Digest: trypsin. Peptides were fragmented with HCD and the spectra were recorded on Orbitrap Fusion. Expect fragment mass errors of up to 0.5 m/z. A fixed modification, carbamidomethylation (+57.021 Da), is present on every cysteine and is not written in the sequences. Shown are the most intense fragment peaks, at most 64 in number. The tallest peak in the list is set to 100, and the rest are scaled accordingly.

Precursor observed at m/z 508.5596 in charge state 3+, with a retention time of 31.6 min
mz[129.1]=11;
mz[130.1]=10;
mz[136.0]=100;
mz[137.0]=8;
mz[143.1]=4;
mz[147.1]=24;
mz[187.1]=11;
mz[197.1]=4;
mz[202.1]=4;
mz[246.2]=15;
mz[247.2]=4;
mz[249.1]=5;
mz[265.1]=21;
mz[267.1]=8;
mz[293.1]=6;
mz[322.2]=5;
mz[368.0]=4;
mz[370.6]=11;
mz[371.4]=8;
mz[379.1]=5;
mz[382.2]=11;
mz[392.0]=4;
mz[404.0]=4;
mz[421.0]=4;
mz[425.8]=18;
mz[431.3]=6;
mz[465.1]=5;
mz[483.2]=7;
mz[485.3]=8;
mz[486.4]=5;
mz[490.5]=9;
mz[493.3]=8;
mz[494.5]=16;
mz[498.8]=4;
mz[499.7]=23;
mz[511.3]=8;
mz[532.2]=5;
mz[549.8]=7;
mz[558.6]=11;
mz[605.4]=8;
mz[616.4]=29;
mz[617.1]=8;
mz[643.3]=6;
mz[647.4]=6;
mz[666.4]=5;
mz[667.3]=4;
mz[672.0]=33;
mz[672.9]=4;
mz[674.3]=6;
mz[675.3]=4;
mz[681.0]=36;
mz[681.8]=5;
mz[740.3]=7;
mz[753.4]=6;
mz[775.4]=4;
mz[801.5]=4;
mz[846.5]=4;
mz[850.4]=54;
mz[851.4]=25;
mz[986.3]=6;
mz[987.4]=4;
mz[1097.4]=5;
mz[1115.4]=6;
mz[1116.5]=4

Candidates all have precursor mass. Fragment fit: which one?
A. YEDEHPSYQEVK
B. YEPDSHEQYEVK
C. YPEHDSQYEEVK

A
Matching the b and y ions to the spectrum gives 15 for A, 8 for B and 5 for C.

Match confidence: near certain, 99%
Assigned peaks:
136.0,imm Y
850.4,y7
681.0,y11 2+
672.0,y11-H2O 2+
616.4,y10 2+
851.4,y7 isotope
147.1,y1
265.1,a2
425.8,y7 2+
494.5,y8 2+
246.2,y2
129.1,y1-H2O
558.6,y9 2+
485.3,y4-H2O or y8-H2O 2+
511.3,b8 2+
293.1,b2
674.3,b5
753.4,y6
666.4,y5